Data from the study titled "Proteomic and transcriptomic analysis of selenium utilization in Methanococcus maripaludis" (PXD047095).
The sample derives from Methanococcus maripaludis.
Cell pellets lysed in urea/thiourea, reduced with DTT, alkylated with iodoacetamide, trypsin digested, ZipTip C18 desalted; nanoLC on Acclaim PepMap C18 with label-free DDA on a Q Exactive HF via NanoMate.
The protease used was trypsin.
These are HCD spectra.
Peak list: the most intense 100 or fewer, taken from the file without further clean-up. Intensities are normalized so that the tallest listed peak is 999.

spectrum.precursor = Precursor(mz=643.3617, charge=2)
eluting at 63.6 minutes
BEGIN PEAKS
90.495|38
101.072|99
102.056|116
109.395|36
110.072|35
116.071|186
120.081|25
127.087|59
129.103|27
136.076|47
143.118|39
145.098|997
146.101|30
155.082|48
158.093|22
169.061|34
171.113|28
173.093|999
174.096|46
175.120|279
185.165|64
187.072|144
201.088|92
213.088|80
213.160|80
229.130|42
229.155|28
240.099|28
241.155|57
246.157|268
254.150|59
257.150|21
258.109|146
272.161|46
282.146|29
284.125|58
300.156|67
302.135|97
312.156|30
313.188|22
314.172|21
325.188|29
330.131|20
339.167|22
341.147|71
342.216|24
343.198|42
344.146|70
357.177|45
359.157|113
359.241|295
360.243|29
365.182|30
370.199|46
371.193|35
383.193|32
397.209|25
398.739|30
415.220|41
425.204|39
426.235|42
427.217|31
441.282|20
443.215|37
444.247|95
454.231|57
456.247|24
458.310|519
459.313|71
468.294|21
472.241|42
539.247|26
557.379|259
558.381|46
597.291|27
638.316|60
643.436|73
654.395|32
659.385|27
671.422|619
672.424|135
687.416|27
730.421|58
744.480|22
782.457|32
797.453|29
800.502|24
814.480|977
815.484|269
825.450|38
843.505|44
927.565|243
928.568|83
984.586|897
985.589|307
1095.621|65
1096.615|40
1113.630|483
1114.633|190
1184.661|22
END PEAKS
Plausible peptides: {"TAEGLE[Methyl]NVVIAR": "90%"}
Modifications: methylation on E6
Molecular formula: C55H96N16O19
Intensity explained: 85%
Observed mass: 1284.709 Da
Peak annotations: Imm-E at 102.056; internal GL-CO at 143.118; a2 at 145.098; a2 iso1 at 146.101; b2-H2O at 155.082; y1-NH3 at 158.093; internal EG-H2O at 169.061; internal GL at 171.113; b2 at 173.093; b2 iso1 at 174.096; y1 at 175.120; internal VI-CO at 185.165; internal EG at 187.072; internal AE at 201.088; internal VI at 213.160; y2-NH3 at 229.130; internal LE[Methyl]-CO at 229.155; internal E[Methyl]N-H2O at 240.099; y2 at 246.157; internal LE[Methyl] at 257.150; internal E[Methyl]N at 258.109; internal EGL-H2O at 282.146; b3-H2O at 284.125; internal EGL at 300.156; b3 at 302.135; internal NVV at 313.188; internal GLE[Methyl] at 314.172; internal E[Methyl]NV-H2O at 339.167; b4-H2O at 341.147; y3-NH3 at 342.216; internal E[Methyl]NV at 357.177; b4 at 359.157; y3 at 359.241; y3 iso1 at 360.243; internal LE[Methyl]N at 371.193; y7-H2O²⁺ at 398.739; y4-NH3 at 441.282; internal EGLE[Methyl] at 443.215; a5 at 444.247; b5-H2O at 454.231; internal E[Methyl]NVV at 456.247; y4 at 458.310; y4 iso1 at 459.313; b5 at 472.241; y5 at 557.379; y5 iso1 at 558.381; b6-H2O at 597.291; y6-NH3 at 654.395; y6 at 671.422; y6 iso1 at 672.424; y7-NH3 at 797.453; y7 at 814.480; y7 iso1 at 815.484; y8 at 927.565; y8 iso1 at 928.568; y9 at 984.586; y9 iso1 at 985.589; y10-H2O at 1095.621; y10-H2O iso1 at 1096.615; y10 at 1113.630; y10 iso1 at 1114.633; y11 at 1184.661